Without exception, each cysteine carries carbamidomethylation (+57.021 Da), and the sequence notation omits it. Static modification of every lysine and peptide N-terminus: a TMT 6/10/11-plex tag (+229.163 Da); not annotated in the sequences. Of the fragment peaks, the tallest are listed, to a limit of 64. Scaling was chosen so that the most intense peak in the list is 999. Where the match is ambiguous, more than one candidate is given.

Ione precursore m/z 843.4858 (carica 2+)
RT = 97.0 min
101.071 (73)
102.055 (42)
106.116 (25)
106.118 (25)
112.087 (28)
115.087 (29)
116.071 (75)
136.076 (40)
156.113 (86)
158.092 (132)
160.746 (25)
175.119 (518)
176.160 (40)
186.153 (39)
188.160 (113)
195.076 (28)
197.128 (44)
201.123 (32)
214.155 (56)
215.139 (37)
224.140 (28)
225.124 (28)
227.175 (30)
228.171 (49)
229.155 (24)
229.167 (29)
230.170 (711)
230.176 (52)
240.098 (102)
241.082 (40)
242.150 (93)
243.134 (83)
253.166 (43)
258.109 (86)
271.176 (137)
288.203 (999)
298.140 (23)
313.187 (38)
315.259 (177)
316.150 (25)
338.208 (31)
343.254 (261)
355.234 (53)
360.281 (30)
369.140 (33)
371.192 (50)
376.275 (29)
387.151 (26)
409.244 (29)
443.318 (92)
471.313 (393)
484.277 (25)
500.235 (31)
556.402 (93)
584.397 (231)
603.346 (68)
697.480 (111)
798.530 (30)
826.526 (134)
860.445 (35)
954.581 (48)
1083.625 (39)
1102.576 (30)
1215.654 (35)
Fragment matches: 101.071: immonium Q; 102.055: immonium E; 112.087: immonium R-NH3; 158.092: y1-NH3; 175.119: y1; 201.123: IS internal; 214.155: QL-CO internal; 215.139: LE-CO internal; 225.124: LE-H2O internal; 227.175: LL internal; 230.170: whole tag; 240.098: EQ-H2O internal; 242.150: QL internal; 243.134: LE internal; 258.109: EQ internal; 271.176: y2-NH3; 288.203: y2; 298.140: ISD-H2O internal; 315.259: a1; 316.150: ISD internal; 343.254: b1; 355.234: QLL internal; 369.140: EQE-H2O internal; 371.192: LEQ internal; 387.151: EQE internal; 443.318: a2; 471.313: b2; 484.277: QLLE internal; 500.235: LEQE internal; 556.402: a3; 584.397: b3; 603.346: y5; 697.480: b4; 798.530: a5; 826.526: b5; 860.445: y7; 954.581: b6; 1083.625: b7; 1102.576: y9; 1215.654: y10
Likeliest peptide: LQLLEQEISDLR
Assignment confidence: almost certain, 99%
Modified residues: only the fixed ones | Calculated mass: 1684.9562 Da | Mass error: +0.5 ppm | Bonds covered: 9 of 11 | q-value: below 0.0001 | Protein match: EG:BACR25B3.9 protein (Klp3A, Q9XZ29) | Organism: Drosophila melanogaster | Residues whose order the peaks leave open: I8-D10

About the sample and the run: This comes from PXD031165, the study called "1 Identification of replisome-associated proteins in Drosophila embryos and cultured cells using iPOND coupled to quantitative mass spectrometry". Organism(s): Drosophila melanogaster. Sample details: material: whole embryos; time: 3-5 h after egg laying (post-MZT); extract: iPOND streptavidin pull-down of EdU-labelled nascent chromatin; multiplexed conditions: EdU pulse and thymidine chase replicates. Proteolytic enzyme: trypsin. How were the ions fragmented? By HCD.